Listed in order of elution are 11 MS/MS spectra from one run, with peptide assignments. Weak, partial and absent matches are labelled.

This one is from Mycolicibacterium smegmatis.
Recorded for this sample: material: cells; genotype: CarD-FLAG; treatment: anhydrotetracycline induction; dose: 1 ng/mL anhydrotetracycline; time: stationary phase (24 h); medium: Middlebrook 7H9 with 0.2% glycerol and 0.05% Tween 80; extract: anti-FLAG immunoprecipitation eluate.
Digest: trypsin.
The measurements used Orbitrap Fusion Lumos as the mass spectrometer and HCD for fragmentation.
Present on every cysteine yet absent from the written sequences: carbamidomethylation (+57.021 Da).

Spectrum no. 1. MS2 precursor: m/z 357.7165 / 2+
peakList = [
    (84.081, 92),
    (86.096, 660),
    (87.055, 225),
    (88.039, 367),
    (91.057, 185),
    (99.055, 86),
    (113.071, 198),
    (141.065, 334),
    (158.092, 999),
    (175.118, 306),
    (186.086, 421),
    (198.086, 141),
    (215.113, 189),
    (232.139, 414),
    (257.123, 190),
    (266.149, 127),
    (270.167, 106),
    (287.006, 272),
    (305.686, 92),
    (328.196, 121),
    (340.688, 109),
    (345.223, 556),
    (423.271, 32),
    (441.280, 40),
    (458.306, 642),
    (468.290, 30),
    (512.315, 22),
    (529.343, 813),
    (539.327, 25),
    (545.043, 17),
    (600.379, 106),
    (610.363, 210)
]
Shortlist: {"NAALIGR": "confident"}
Molecular formula: C30H55N11O9
Monoisotopic mass: 713.4184 Da
Error: +0.0 ppm
Share of listed intensity explained: 70%
Observed mass: 713.418 Da
Order not fixed by the main ion series: none
Fragment assignments: 158.092 (a2) | 529.343 (y5) | 86.096 (Imm-L/I) | 458.306 (y4) | 345.223 (y3) | 186.086 (b2) | 232.139 (y2) | 175.118 (y1) | 87.055 (a1) | 257.123 (b3) | 215.113 (y2-NH3) | 328.196 (y3-NH3) | 600.379 (y6) | 441.280 (y4-NH3) | 512.315 (y5-NH3)

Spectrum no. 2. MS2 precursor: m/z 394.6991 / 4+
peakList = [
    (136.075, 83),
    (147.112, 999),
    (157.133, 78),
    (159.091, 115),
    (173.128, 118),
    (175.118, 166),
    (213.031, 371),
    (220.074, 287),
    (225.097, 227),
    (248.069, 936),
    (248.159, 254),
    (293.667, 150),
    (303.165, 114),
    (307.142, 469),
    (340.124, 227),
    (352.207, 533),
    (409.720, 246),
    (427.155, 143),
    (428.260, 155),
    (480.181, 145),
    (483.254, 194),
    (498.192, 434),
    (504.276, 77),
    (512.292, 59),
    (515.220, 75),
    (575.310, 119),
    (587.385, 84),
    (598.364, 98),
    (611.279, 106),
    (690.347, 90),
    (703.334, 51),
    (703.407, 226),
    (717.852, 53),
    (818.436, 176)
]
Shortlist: {"ASHSDIFDGIRETK": "probable"}
Molecular formula: C67H106N20O24
Monoisotopic mass: 1574.7689 Da
Error: -1.0 ppm
Share of listed intensity explained: 51%
From protein: ATP synthase subunit alpha (atpA, A0R202)
Organism: Mycolicibacterium smegmatis
Observed mass: 1574.767 Da
Order not fixed by the main ion series: A1-D5, G9-E12
Fragment assignments: 147.112 (y1) | 352.207 (y6++) | 498.192 (b5) | 248.159 (y2) | 409.720 (y7++) | 340.124 (internal HSD) | 225.097 (internal SH) | 703.407 (y6) | 483.254 (y8++) | 818.436 (y7) | 480.181 (b5-H2O) | 427.155 (internal SHSD) | 611.279 (b6)

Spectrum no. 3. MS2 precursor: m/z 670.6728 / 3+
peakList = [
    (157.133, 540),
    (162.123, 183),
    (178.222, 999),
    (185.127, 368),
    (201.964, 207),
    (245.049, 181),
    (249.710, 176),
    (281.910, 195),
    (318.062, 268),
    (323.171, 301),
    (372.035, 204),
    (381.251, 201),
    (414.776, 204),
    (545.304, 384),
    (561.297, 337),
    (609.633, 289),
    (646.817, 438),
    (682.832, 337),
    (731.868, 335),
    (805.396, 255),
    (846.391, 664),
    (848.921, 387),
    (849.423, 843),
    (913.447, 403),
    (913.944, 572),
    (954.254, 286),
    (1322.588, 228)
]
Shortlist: {"ALESFVAHTQEHVSGEIR": "probable"}
Molecular formula: C87H136N26O29
Monoisotopic mass: 2008.9967 Da
Error: -0.0 ppm
Share of listed intensity explained: 37%
From protein: Argininosuccinate synthase (argG, A0QYS6)
Organism: Mycolicibacterium smegmatis
Observed mass: 2008.997 Da
Order not fixed by the main ion series: A1-L2, V6-A7, H8-V13, S14-R18
Fragment assignments: 913.944 (y16++ 13C) | 157.133 (a2) | 646.817 (y11++) | 913.447 (y16++) | 848.921 (y15++) | 185.127 (b2) | 561.297 (y5) | 731.868 (y13++) | 805.396 (y14++)

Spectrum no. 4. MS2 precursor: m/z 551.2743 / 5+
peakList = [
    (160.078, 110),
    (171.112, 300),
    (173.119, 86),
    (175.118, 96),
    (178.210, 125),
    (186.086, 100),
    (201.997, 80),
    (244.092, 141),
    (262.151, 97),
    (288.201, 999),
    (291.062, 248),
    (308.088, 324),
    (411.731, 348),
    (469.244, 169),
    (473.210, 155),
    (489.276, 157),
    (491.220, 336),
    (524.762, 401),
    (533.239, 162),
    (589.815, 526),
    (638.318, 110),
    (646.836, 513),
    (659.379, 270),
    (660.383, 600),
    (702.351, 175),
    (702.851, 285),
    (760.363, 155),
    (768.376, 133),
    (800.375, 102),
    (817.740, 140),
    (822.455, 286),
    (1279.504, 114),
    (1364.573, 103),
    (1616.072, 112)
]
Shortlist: {"GLMTTIHAYTQDQNLQDGPHKDLR": "probable"}
Molecular formula: C117H186N36O39S
Monoisotopic mass: 2751.3399 Da
Error: -1.7 ppm
Share of listed intensity explained: 59%
From protein: Glyceraldehyde-3-phosphate dehydrogenase (gapA, A0QWW2)
Organism: Mycolicibacterium smegmatis
Observed mass: 2751.335 Da
Order not fixed by the main ion series: G1-L2, T4-Q11, D12-Q13, L15-Q16, G18-D22
Fragment assignments: 288.201 (y2) | 589.815 (y10++) | 646.836 (y11++) | 524.762 (y9-NH3++) | 411.731 (y7++) | 171.112 (b2) | 822.455 (y7) | 702.851 (y12-NH3++ 13C) | 702.351 (y12-NH3++) | 469.244 (y8++) | 473.210 (internal HAYT) | 244.092 (internal QD) | 817.740 (y21+++) | 768.376 (y13++) | 638.318 (y11-NH3++) | 175.118 (y1)

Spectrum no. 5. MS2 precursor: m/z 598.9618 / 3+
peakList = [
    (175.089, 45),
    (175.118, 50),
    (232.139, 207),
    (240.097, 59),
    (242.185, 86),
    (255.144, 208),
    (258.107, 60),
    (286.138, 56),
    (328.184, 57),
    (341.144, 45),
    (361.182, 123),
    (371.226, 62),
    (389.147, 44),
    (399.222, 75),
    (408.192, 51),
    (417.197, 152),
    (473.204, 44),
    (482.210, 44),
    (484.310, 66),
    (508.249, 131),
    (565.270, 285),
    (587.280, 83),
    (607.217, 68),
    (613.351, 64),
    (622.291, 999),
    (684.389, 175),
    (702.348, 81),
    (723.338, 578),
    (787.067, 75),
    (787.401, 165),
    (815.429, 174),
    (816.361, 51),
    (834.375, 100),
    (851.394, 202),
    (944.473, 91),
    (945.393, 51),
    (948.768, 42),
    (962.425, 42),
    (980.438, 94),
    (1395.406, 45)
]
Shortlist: {"LKELEAMEQTGGFEGR": "confident"}
Molecular formula: C76H123N21O27S
Monoisotopic mass: 1793.8618 Da
Error: +1.0 ppm
Share of listed intensity explained: 76%
From protein: Small ribosomal subunit protein uS2 (rpsB, A0QVB8)
Organism: Mycolicibacterium smegmatis
Observed mass: 1793.864 Da
Order not fixed by the main ion series: L1-K2
Fragment assignments: 622.291 (y6) | 723.338 (y7) | 565.270 (y5) | 232.139 (y2) | 851.394 (y8) | 684.389 (b6) | 815.429 (b7) | 417.197 (y8-H2O++) | 508.249 (y4) | 361.182 (y3) | 834.375 (y8-NH3) | 980.438 (y9) | 944.473 (b8) | 242.185 (b2) | 484.310 (b4) | 613.351 (b5) | 371.226 (b3) | 258.107 (internal EQ) | 240.097 (internal EQ-H2O) | 175.118 (y1) | 482.210 (y9-NH3++) | 389.147 (internal MEQ) | 962.425 (y9-H2O)

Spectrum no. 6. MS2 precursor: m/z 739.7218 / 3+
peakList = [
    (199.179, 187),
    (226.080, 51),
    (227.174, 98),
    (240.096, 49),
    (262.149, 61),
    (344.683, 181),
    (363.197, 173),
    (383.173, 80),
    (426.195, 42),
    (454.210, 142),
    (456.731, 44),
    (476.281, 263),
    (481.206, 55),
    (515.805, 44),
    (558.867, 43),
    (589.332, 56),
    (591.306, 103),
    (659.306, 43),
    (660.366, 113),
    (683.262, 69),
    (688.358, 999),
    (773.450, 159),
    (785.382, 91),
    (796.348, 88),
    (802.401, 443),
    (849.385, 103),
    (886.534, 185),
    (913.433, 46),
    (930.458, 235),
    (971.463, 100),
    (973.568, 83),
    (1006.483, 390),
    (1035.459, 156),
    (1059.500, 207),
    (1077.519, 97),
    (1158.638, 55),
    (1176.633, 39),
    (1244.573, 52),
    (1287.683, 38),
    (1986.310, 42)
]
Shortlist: {"IIAKEFALSGQEQNPDLTSR": "confident"}
Molecular formula: C96H157N27O33
Monoisotopic mass: 2216.1437 Da
Error: -0.1 ppm
Share of listed intensity explained: 67%
From protein: KsdD-like steroid dehydrogenase MSMEG_5835 (MSMEG_5835, A0R4H4)
Organism: Mycolicibacterium smegmatis
Observed mass: 2216.144 Da
Order not fixed by the main ion series: A3-A7, G10-Q11, S19-R20
Fragment assignments: 688.358 (y6) | 802.401 (y7) | 476.281 (y4) | 930.458 (y8) | 1059.500 (y9) | 199.179 (a2) | 886.534 (b8) | 344.683 (y6++) | 363.197 (y3) | 773.450 (b7) | 591.306 (y5) | 227.174 (b2) | 785.382 (y7-NH3) | 973.568 (b9) | 262.149 (y2) | 1158.638 (b11) | 1244.573 (y11) | 913.433 (y8-NH3) | 456.731 (y8-H2O++) | 1287.683 (b12)

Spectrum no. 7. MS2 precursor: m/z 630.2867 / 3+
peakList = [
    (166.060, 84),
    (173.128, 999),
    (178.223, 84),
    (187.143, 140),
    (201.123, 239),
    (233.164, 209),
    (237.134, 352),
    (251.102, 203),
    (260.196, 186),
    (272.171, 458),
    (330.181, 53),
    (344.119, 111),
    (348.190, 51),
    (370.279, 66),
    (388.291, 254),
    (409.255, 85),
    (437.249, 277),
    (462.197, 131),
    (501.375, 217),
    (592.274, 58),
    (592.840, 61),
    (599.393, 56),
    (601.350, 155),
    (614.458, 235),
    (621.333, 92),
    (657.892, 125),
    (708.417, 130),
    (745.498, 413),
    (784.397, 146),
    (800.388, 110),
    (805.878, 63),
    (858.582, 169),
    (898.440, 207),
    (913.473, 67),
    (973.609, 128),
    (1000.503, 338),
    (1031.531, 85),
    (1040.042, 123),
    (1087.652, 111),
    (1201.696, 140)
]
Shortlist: {"DYDDEQWNLHVDALR": "possible"}
Observed mass: 1887.838 Da
Fragment assignments: 251.102 (a2) | 805.878 (y13++)
Further peaks fit a co-eluting peptide: SIVHPSYNSNTLNNDIMLIKLK (4+), giving 201.123 (b2) | 260.196 (y2) | 388.291 (y3) | 437.249 (b4) | 501.375 (y4) | 614.458 (y5) | 621.333 (b6) | 745.498 (y6) | 784.397 (b7) | 858.582 (y7) | 898.440 (b8) | 973.609 (y8) | 1087.652 (y9) | 1201.696 (y10)

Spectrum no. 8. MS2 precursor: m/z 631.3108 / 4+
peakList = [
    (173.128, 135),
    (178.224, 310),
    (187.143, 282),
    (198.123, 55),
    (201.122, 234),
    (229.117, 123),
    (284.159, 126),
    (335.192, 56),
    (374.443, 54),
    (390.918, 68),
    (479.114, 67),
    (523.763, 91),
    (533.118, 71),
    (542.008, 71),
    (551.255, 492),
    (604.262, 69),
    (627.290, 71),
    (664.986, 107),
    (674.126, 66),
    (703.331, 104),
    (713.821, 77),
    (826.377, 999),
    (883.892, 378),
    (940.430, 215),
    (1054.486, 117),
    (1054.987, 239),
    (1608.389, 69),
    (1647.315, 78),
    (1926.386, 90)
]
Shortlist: {"LSTIDLLDPQEHDRLDEWGNR": "probable"}
Molecular formula: C108H168N32O38
Monoisotopic mass: 2521.2197 Da
Error: -2.2 ppm
Share of listed intensity explained: 70%
Observed mass: 2521.214 Da
Order not fixed by the main ion series: L1-S2, T3-I4, P9-Q10, E11-R21
Fragment assignments: 826.377 (y13++) | 551.255 (y13+++) | 883.892 (y14++) | 1054.987 (y17++ 13C) | 201.122 (b2) | 940.430 (y15++) | 173.128 (a2) | 284.159 (b3-H2O) | 229.117 (internal ID) | 1054.486 (y17++) | 664.986 (y16+++) | 703.331 (y17+++) | 713.821 (y11++) | 627.290 (y15+++)

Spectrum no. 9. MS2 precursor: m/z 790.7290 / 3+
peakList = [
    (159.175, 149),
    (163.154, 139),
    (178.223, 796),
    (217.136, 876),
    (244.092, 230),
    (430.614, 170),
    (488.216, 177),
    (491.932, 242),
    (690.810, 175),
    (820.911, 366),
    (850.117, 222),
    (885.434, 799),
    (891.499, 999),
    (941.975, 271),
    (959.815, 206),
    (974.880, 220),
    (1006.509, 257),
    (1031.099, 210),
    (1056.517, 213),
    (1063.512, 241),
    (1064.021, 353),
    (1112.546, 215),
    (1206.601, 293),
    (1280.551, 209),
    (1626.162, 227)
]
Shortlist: {"MLDQIESALYAEDPKFASSVR": "probable"}
Molecular formula: C104H164N26O35S
Monoisotopic mass: 2369.1573 Da
Error: +3.3 ppm
Share of listed intensity explained: 56%
From protein: Probable conserved transmembrane protein (MSMEG_4237, A0R026)
Organism: Mycolicibacterium smegmatis
Observed mass: 2369.165 Da
Order not fixed by the main ion series: M1-L2, D3-Q4, S7-Y10, A11-D13, P14-R21
Fragment assignments: 891.499 (y8) | 217.136 (a2) | 885.434 (y16++) | 820.911 (y15++) | 1064.021 (y19++ 13C) | 1206.601 (y11) | 941.975 (y17++) | 1063.512 (y19++) | 244.092 (internal DQ) | 488.216 (b4)

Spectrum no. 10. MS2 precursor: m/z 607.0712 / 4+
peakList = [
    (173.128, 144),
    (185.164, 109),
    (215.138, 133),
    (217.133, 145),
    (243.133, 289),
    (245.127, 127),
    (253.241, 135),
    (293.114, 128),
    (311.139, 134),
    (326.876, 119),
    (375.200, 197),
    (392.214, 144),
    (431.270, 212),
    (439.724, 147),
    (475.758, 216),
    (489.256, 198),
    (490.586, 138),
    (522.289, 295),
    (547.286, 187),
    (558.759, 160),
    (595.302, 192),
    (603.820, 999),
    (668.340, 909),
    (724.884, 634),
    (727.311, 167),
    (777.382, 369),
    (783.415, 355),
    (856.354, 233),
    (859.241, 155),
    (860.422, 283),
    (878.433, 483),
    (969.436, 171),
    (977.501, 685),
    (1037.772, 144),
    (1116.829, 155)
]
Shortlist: {"SSFREGLTVLEYFINTHGARK": "probable"}
Molecular formula: C109H169N31O32
Monoisotopic mass: 2424.2550 Da
Error: +0.3 ppm
Share of listed intensity explained: 73%
From protein: DNA-directed RNA polymerase subunit beta' (rpoC, A0QS66)
Organism: Mycolicibacterium smegmatis
Observed mass: 2424.256 Da
Order not fixed by the main ion series: S1-L7, F13-I14, N15-H17, G18-K21
Fragment assignments: 603.820 (y10++) | 668.340 (y11++) | 977.501 (b9) | 724.884 (y12++) | 878.433 (b8) | 777.382 (b7) | 783.415 (y7) | 522.289 (y9++) | 243.133 (internal LE) | 860.422 (b8-H2O) | 431.270 (y4) | 489.256 (b9++) | 375.200 (internal FIN) | 595.302 (y10-NH3++) | 439.724 (b8++) | 392.214 (y7++) | 311.139 (internal YF) | 215.138 (internal LT) | 293.114 (internal EY)

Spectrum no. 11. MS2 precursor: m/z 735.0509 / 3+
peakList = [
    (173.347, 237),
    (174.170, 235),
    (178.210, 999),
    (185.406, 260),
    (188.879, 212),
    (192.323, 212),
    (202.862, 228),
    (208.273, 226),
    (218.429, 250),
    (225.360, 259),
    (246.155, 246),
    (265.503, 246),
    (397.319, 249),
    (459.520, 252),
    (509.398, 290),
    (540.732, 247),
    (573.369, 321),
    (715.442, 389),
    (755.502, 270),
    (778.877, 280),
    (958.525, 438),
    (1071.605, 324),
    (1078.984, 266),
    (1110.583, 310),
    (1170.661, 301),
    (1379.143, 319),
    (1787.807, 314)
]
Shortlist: {"TVGM[Oxidation]SGADLANVINEAALLTAR": "probable"}
Molecular formula: C92H159N27O33S
Monoisotopic mass: 2202.1314 Da
Error: -0.3 ppm
Share of listed intensity explained: 21%
From protein: ATP-dependent zinc metalloprotease FtsH (ftsH, I7GG40)
Organism: Mycolicibacterium smegmatis
Observed mass: 2202.131 Da
Order not fixed by the main ion series: T1-V12, N14-E15, L18-T20, A21-R22
Fragment assignments: 958.525 (y9) | 715.442 (y7) | 1071.605 (y10) | 573.369 (y5) | 246.155 (y2)